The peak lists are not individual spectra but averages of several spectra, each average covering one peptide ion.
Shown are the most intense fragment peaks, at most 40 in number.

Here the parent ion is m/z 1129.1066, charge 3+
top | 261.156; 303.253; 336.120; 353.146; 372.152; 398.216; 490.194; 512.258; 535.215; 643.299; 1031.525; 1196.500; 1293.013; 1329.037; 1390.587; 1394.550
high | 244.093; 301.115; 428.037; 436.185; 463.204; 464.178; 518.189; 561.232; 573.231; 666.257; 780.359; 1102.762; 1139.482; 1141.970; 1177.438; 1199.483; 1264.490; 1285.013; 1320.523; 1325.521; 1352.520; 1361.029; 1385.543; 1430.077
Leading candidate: YGDQAMAGMDHSQMM(ox)GHMGHGNMNHMNHGGK
Probability: 30%
Next best: YGDQAMAGMDHSQM(ox)MGHMGHGNMNHMNHGGK (prob. 30%); YGDQAMAGMDHSQMMGHM(ox)GHGNMNHMNHGGK (prob. 20%); YGDQAMAGM(ox)DHSQMMGHMGHGNMNHMNHGGK (prob. 5%)
Identified fragments (best match): y(3) 261.156, y(4) 398.216, y(5) 512.258, y(6) 643.299, y(7) 780.359, y(10) 1139.482, y(11) 1196.500, y(13) 1390.587, b(3) 336.120, b(4) 464.178, b(5) 535.215, b(6) 666.257, b(11) 1177.438, b(5)-NH3 518.189, a(4) 436.185, int DQ 244.093, int GDQ 301.115, int GDQA 372.152

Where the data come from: Organism: Escherichia coli. Fragmentation technique: HCD.